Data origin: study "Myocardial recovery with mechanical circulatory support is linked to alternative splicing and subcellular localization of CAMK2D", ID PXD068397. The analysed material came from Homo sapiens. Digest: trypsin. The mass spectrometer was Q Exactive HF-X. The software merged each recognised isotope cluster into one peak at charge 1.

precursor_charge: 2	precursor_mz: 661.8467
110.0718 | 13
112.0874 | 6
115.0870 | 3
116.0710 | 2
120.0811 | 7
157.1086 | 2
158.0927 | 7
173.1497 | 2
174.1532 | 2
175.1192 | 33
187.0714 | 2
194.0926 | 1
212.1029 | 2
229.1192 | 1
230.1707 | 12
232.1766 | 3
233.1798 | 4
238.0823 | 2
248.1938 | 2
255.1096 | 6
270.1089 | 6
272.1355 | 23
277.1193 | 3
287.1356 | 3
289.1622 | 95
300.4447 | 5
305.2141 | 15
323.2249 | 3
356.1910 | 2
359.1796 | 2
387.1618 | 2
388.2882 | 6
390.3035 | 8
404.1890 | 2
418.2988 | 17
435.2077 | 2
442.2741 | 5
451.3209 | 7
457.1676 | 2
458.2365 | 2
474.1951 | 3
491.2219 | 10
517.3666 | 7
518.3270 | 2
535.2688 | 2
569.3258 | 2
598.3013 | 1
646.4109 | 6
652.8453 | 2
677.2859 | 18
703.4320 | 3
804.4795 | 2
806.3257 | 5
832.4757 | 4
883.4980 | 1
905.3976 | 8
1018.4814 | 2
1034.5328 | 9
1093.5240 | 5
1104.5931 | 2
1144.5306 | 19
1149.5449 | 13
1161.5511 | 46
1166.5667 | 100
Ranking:
#1 (+304.21)-LVEGESDNR: very high
Mods: a TMTpro tag on the N-terminus | Elemental formula: C48[13C]7H92N14[15N]2O21 | Precursor error: -0.8 ppm | Share of listed intensity explained: 49% | Order not fixed by the main ion series: none
Assigned peaks: 175.1192 y1; 289.1622 y2; 404.1890 y3; 491.2219 y4; 677.2859 y6; 806.3257 y7; 905.3976 y8; 418.2988 b1; 517.3666 b2; 646.4109 b3; 703.4320 b4; 832.4757 b5; 1034.5328 b7; 157.1086 y1-H2O; 158.0927 y1-NH3; 272.1355 y2-NH3; 387.1618 y3-NH3; 474.1951 y4-NH3; 390.3035 a1; 804.4795 a5; 652.8453 prec-H2O 2+; 187.0714 int EG; 229.1192 int VE; 112.0874 imm R-NH3; 305.2141 tag ion